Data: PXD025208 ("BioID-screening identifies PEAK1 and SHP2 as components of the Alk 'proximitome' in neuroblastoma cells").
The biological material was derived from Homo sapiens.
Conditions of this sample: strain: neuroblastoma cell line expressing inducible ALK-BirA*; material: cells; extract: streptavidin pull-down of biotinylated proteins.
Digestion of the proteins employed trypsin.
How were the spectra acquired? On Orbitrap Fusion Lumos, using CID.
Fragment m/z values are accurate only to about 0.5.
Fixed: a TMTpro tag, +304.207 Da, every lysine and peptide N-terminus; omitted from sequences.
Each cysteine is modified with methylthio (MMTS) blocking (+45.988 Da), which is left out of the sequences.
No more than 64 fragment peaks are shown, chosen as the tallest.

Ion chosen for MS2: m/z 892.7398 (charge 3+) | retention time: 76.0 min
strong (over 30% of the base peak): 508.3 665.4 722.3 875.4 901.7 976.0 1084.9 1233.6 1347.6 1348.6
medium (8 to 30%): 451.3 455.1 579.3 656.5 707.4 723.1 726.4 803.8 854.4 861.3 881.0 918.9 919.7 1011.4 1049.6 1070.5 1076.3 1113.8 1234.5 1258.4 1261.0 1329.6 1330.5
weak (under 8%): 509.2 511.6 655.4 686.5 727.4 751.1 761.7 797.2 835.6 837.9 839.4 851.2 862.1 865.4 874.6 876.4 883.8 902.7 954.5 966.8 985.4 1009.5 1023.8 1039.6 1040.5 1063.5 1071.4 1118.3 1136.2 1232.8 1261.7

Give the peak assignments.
{"y1": 451.3, "y2": 508.3, "y3": 579.3, "y4": 726.4, "y5": 875.4, "y6": 1118.3, "y8": 1329.6, "y8^2": 665.4, "y9^2": 722.3, "y10^2": 803.8, "y11^2": 861.3, "y13^2": 985.4, "b4": 707.4, "b5": 854.4, "b7": 1070.5, "b8": 1233.6, "b9": 1347.6, "b10^2": 723.1, "b12^2": 901.7, "b13^2": 976.0, "b14^2": 1049.6, "b15^2": 1084.9, "b16^2": 1113.8, "y2 M+1": 509.2, "y4 M+1": 727.4, "y5 M+1": 876.4, "b7 M+1": 1071.4, "b8 M+1": 1234.5, "y8 M+1": 1330.5, "b9 M+1": 1348.6}

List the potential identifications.
TSTIM[+15.9949]TDYNPNY[+79.9663]CFAGK
Confidence in the match: very high
Other candidates: none found

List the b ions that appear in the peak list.
b4, b5, b7, b8, b9, b10, b12, b13, b14, b15 and b16.

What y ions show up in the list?
y1, y2, y3, y4, y5, y6, y8, y9, y10, y11 and y13.

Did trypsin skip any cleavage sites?
Missed cleavages: none.

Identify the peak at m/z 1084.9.
m/z 1084.9 corresponds to b15^2, i.e. the first 15 residues (TSTIMTDYNPNYCFA), charge 2+.